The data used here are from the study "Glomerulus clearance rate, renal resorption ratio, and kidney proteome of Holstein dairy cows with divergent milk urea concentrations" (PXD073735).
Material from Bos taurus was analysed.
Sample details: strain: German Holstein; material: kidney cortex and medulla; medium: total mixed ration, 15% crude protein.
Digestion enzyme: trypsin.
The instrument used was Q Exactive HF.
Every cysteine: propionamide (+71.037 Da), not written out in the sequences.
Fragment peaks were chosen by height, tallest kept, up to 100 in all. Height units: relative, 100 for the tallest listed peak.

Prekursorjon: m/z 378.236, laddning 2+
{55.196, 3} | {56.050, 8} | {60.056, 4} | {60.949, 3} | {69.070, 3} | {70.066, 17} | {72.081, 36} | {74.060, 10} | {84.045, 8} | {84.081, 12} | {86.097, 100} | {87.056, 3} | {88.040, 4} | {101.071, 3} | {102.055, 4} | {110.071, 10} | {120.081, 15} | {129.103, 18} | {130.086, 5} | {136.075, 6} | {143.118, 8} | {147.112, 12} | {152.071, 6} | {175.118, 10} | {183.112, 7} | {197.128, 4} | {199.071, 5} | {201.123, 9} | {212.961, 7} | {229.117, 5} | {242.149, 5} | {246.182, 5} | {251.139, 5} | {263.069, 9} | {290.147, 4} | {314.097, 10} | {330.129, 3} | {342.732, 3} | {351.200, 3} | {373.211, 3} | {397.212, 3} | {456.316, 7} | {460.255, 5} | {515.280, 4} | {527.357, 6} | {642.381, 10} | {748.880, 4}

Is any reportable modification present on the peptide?
Negative.

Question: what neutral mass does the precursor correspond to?
The calculation (m/z − 1.00728) × 2 returns 754.457 Da.

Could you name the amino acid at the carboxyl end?
K, that is, lysine.

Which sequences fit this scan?
#1 IDAPIVK	99%

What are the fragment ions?
147.112	y1
246.182	y2
456.316	y4
527.357	y5
642.381	y6
229.117	b2
397.212	b4
129.103	y1-H2O
130.086	y1-NH3
201.123	a2
70.066	Imm-P
72.081	Imm-V
84.081	Imm-K-NH3
86.097	Imm-L/I
88.040	Imm-D

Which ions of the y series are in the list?
y1, y2, y4, y5 and y6.

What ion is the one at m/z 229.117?
m/z 229.117 is due to b2, that is, the first 2 residues (ID), charge 1+.

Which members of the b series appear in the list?
b2 and b4.

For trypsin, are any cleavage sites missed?
None.